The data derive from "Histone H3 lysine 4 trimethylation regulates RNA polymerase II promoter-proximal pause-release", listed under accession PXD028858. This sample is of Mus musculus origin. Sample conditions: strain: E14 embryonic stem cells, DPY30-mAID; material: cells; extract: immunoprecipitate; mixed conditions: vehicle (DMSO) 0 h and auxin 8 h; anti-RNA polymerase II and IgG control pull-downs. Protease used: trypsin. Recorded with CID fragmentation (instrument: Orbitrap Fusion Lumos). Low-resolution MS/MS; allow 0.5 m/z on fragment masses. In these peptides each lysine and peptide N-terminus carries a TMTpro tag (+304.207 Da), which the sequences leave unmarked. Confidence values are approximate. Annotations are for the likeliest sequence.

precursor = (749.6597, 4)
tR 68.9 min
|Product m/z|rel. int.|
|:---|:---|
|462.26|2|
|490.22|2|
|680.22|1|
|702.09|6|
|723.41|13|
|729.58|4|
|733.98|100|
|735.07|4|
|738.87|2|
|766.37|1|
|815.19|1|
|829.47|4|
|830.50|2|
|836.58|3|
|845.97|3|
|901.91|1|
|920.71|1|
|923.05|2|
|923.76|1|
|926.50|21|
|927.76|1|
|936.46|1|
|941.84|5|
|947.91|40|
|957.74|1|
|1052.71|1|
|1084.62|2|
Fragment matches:
m/z 490.22: b2
m/z 723.41: y16^3+
m/z 729.58: b8^2+
m/z 829.47: b5
m/z 830.50: b5 isotope
m/z 926.50: b6
ID: GQPLEPKVYTM[Oxidation]GPPREELSSR [90%]
Error: +0.1 ppm; Matched intensity: 20%; Cleavages seen: 4 of 20; Observed mass: 2994.610 Da